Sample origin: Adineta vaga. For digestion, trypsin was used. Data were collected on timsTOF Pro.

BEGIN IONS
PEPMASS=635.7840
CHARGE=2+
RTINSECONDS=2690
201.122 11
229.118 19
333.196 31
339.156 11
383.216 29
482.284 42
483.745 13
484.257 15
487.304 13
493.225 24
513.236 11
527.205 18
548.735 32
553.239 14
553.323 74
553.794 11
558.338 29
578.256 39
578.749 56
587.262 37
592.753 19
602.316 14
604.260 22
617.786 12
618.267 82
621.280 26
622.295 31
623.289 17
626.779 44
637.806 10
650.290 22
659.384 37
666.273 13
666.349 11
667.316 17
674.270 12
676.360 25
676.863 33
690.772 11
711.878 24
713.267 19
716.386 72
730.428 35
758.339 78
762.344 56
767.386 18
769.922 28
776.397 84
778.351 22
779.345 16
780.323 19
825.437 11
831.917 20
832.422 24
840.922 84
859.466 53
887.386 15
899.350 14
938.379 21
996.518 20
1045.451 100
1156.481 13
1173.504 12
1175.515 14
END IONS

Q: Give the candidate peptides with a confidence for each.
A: PQGTEHQC(cam)WK
Posterior probability: 0.99
Not ruled out: none in contention

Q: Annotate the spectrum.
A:
- y2, 333.20
- y3, 493.23
- b5, 513.24
- y9-H2O++, 578.26
- y9-NH3++, 578.75
- y9++, 587.26
- y4-NH3, 604.26
- y4, 621.28
- a6, 622.30
- p-H2O++, 626.78
- b6, 650.29
- y5, 758.34
- b7, 778.35
- y6, 887.39
- b8, 938.38
- y8, 1045.45
- y9-NH3, 1156.48
- y9, 1173.50

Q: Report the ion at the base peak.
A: The signal at m/z 1045.451 is annotated y8: the last 8 residues (GTEHQCWK), charge 1+.

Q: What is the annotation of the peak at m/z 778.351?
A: m/z 778.351 represents b7, namely the first 7 residues (PQGTEHQ), charge 1+.